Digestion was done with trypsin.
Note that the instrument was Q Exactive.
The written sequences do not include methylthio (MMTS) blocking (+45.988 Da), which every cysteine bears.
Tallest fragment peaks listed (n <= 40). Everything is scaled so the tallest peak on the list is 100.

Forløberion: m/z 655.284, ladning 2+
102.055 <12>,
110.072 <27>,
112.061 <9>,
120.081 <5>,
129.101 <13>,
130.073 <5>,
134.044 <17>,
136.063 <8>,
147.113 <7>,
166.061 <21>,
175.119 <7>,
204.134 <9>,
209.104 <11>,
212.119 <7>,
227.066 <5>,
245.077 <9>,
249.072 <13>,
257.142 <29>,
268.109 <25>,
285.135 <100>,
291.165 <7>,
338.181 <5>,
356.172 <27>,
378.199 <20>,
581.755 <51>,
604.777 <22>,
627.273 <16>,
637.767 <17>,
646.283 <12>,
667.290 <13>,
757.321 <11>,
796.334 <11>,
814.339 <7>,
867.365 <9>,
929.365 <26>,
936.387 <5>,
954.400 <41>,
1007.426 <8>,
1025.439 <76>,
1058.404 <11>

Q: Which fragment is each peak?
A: 147.113 -> y1; 204.134 -> y2; 291.165 -> y3; 378.199 -> y4; 667.290 -> y7; 796.334 -> y8; 867.365 -> y9; 954.400 -> y10; 1025.439 -> y11; 581.755 -> y12(2+); 285.135 -> b2; 356.172 -> b3; 129.101 -> y1-H2O; 936.387 -> y10-H2O; 1007.426 -> y11-H2O; 257.142 -> a2; 646.283 -> precursor-H2O(2+); 209.104 -> internal HA; 102.055 -> E immonium; 110.072 -> H immonium; 120.081 -> F immonium

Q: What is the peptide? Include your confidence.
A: FHASAESSDSSGK
Certainty: high
Other candidates: none close

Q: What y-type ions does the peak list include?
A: y1, y2, y3, y4, y7, y8, y9, y10, y11 and y12.

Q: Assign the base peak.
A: At m/z 285.135 the ion is b2, which denotes the first 2 residues (FH), charge 1+.

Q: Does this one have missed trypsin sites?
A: None present.

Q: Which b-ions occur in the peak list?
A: b2 and b3.